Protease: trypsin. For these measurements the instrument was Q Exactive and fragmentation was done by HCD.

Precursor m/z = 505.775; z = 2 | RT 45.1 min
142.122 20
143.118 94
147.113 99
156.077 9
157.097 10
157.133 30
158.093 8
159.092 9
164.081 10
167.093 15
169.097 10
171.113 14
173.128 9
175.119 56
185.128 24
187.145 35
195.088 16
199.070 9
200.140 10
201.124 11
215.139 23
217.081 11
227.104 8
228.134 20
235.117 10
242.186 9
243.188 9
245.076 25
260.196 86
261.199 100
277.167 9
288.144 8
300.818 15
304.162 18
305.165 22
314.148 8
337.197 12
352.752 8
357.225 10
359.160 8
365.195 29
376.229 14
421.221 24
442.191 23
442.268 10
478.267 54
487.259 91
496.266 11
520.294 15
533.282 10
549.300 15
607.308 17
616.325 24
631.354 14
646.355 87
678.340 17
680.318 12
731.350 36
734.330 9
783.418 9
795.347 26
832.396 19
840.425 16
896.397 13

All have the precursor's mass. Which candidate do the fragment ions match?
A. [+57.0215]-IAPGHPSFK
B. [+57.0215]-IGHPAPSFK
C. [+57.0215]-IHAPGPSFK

B
Matched b and y ion counts: 5 for A, 10 for B and 5 for C.

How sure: good
Ions assigned:
mz,ion
143.118,a1
147.113,y1
171.113,b1
200.140,a2
228.134,b2
337.197,a3
365.195,b3
478.267,y4
533.282,b5
549.300,y5
646.355,y6
783.418,y7
840.425,y8